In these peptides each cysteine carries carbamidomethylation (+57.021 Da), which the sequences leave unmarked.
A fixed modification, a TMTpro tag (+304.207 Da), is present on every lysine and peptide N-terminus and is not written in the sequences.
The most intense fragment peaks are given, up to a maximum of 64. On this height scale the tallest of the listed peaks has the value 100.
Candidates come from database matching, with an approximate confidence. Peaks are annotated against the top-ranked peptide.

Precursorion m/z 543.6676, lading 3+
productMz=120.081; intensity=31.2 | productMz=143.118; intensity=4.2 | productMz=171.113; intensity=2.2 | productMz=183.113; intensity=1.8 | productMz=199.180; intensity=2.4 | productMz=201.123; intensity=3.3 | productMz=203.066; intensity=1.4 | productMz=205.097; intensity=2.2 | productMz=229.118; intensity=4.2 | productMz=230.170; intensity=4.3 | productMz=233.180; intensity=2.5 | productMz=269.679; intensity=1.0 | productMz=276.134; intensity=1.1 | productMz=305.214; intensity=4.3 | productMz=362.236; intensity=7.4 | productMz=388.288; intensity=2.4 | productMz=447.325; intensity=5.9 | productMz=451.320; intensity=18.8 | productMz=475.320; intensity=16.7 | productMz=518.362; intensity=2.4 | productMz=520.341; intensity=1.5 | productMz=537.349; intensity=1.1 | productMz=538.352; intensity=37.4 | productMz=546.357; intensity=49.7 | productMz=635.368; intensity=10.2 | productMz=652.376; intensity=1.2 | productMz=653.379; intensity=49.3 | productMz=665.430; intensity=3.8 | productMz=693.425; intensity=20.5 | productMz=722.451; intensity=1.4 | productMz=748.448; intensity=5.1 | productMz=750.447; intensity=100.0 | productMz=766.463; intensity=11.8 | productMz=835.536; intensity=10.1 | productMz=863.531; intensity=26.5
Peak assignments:
  120.081 imm(F)
  143.118 internal GL-CO
  171.113 internal GL
  201.123 internal LD-CO
  203.066 internal DS
  205.097 internal FG
  229.118 internal LD
  269.679 y2^2
  276.134 internal AFG
  305.214 tag ion
  362.236 b1
  447.325 a2
  451.320 y1
  475.320 b2
  518.362 a3
  520.341 y2-H2O
  538.352 y2
  546.357 b3
  635.368 y3-H2O
  653.379 y3
  665.430 a4
  693.425 b4
  722.451 a5
  748.448 y4-H2O
  750.447 b5
  766.463 y4
  835.536 a6
  863.531 b6
Candidate: GIAFGLLDSK (prob. 99%)
Modifications: only the fixed ones | Elemental formula: C63[13C]14H127N13[15N]4O20 | Calculated mass: 1627.9794 Da | Matched intensity: 97% | Bond coverage: 9 of 9 | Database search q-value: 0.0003 | Protein: Calsequestrin (CASQ2, A0A9F2WK48) | Position in protein: 88-97 | Residues whose order the peaks leave open: none

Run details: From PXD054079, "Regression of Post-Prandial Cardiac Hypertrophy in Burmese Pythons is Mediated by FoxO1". The sample material stems from Python bivittatus. Sample details: material: heart ventricle tissue; mixed: pooled feeding timepoints (TMT multiplex). Proteolysis was carried out with trypsin. The instrument used was Q Exactive HF-X. Where isotope peaks gave a fragment's charge, it was converted to its singly charged m/z.